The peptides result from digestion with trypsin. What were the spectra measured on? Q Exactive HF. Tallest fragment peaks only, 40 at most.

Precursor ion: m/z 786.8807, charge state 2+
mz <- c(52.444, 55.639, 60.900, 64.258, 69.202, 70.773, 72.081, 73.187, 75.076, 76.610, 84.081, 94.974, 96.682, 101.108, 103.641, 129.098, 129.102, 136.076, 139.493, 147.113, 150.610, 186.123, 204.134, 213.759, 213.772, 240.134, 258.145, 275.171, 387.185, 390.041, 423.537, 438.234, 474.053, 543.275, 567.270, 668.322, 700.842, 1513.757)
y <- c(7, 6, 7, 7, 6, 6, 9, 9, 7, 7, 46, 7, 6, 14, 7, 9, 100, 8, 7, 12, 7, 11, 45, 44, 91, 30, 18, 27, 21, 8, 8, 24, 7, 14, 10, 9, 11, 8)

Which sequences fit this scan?
* KEEGVTNFTEYAGK [99%]

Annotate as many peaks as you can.
| m/z | ion |
|---|---|
| 72.081 | imm V |
| 84.081 | imm K-NH3 |
| 101.108 | a1 |
| 129.102 | y1-H2O |
| 136.076 | imm Y |
| 147.113 | y1 |
| 186.123 | y2-H2O |
| 204.134 | y2 |
| 240.134 | b2-H2O |
| 258.145 | b2 |
| 275.171 | y3 |
| 387.185 | b3 |
| 438.234 | y4 |
| 543.275 | b5 |
| 567.270 | y5 |
| 668.322 | y6 |

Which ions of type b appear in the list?
b2, b3 and b5.

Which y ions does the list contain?
y1, y2, y3, y4, y5 and y6.